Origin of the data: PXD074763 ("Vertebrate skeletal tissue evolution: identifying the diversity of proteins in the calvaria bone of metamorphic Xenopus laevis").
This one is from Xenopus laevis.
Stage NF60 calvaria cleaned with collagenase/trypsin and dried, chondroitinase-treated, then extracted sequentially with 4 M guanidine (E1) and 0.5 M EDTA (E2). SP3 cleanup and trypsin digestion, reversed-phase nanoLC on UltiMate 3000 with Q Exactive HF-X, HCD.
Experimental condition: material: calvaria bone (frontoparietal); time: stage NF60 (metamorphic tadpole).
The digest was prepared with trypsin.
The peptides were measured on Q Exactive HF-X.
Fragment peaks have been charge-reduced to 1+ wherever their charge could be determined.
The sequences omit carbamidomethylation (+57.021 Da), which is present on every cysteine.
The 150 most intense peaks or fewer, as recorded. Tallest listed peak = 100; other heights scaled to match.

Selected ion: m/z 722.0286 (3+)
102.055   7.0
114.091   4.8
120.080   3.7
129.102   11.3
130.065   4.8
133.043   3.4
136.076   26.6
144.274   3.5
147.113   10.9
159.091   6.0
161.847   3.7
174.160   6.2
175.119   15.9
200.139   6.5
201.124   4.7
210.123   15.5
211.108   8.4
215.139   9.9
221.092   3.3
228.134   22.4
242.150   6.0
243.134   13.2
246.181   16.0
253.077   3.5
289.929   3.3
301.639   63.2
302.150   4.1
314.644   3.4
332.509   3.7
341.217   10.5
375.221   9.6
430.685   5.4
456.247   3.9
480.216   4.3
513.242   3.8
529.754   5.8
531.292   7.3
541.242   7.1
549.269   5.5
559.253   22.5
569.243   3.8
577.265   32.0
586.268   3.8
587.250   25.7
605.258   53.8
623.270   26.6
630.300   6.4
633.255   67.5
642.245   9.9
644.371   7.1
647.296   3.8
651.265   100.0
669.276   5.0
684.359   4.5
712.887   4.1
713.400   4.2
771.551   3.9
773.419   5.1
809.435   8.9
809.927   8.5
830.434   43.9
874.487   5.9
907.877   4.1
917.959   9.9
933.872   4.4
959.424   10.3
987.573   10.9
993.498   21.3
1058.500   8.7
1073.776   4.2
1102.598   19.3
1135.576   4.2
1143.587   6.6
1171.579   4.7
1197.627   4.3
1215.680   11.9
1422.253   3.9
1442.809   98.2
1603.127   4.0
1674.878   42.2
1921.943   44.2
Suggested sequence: no confident match
Neutral mass: 2163.064 Da